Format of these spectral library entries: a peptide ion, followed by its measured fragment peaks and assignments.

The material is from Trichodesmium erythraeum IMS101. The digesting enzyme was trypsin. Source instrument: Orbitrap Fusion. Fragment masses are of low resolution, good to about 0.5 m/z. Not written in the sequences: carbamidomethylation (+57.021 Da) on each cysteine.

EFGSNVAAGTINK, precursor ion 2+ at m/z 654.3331
MZ 137.79 INT 22
MZ 147.08 INT 30 y1
MZ 186.13 INT 23
MZ 231.09 INT 46
MZ 249.12 INT 37 a2
MZ 259.02 INT 46 b2-H2O
MZ 261.12 INT 64 y2
MZ 283.12 INT 24
MZ 316.22 INT 20 b3-H2O
MZ 384.08 INT 22
MZ 415.13 INT 22
MZ 431.62 INT 21
MZ 437.12 INT 21
MZ 457.17 INT 23 y4-H2O
MZ 459.56 INT 31
MZ 467.82 INT 53
MZ 499.73 INT 25
MZ 510.33 INT 29
MZ 513.31 INT 27
MZ 516.83 INT 25
MZ 529.70 INT 29
MZ 532.29 INT 44 y5
MZ 533.26 INT 40
MZ 536.56 INT 23
MZ 549.16 INT 26
MZ 559.22 INT 21
MZ 561.50 INT 28
MZ 567.47 INT 21
MZ 598.23 INT 21
MZ 603.34 INT 31 y6
MZ 605.14 INT 22
MZ 649.24 INT 30
MZ 674.31 INT 100 y7
MZ 675.31 INT 21 y7 M+1
MZ 689.15 INT 22
MZ 696.40 INT 26
MZ 735.28 INT 32
MZ 773.30 INT 35 y8
MZ 950.42 INT 21
MZ 1031.46 INT 50 y11
ID confidence: 99%